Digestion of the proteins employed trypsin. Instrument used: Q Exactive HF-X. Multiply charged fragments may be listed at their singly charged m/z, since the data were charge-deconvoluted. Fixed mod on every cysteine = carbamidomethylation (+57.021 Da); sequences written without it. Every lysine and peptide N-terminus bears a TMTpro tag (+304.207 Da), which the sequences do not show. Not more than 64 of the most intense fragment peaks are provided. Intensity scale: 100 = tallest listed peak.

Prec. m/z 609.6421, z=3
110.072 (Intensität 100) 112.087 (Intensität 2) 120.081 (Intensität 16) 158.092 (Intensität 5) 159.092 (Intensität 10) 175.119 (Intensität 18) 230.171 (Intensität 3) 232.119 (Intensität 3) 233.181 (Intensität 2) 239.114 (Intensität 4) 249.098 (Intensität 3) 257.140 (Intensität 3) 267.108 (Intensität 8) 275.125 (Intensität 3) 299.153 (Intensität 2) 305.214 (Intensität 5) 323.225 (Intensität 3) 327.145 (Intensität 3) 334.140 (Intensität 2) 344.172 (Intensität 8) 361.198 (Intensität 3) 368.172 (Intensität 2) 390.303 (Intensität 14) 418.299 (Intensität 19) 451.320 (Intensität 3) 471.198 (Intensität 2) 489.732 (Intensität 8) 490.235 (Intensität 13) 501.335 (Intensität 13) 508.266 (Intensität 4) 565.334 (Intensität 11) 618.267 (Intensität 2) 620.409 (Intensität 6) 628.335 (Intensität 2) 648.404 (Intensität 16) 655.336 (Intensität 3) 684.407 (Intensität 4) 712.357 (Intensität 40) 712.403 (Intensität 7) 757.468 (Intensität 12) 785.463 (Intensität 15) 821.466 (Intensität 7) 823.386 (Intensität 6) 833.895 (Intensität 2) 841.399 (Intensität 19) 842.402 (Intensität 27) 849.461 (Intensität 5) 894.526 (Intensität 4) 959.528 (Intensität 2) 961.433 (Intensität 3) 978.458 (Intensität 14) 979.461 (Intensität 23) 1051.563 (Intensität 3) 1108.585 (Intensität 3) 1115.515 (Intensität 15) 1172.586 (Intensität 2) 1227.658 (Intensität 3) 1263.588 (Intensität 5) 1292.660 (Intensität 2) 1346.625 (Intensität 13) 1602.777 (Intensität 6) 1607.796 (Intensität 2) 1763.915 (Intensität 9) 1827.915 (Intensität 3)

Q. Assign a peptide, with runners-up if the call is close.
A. IM(ox)FHHEGFFWR
Confidence: 99%

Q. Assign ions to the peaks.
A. 110.072 (imm(H)); 712.357 (y5); 418.299 (b1); 841.399 (y6); 175.119 (y1); 648.404 (b3-CH4SO); 120.081 (imm(F)); 1115.515 (y8); 785.463 (b4-CH4SO); 978.458 (y7); 390.303 (a1); 501.335 (b2-CH4SO); 565.334 (b2); 159.092 (imm(W)); 489.732 (y7(2+)); 344.172 (y2-NH3); 267.108 (int(HE)); 712.403 (b3); 821.466 (a4); 823.386 (y6-H2O); 849.461 (b4); 305.214 (intact tag); 158.092 (y1-NH3); 239.114 (int(HE-CO)); 684.407 (a3); 508.266 (y3); 655.336 (y4); 361.198 (y2); 275.125 (int(HH)); 961.433 (y7-NH3); 1051.563 (b6-CH4SO); 249.098 (int(HE-H2O)); 1108.585 (b7-CH4SO); 334.140 (int(EGF)); 1172.586 (b7); 112.087 (imm(R-NH3)); 471.198 (int(HEGF))

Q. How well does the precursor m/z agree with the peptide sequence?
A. The m/z should be 609.6422 in theory, so the error is -0.1 ppm.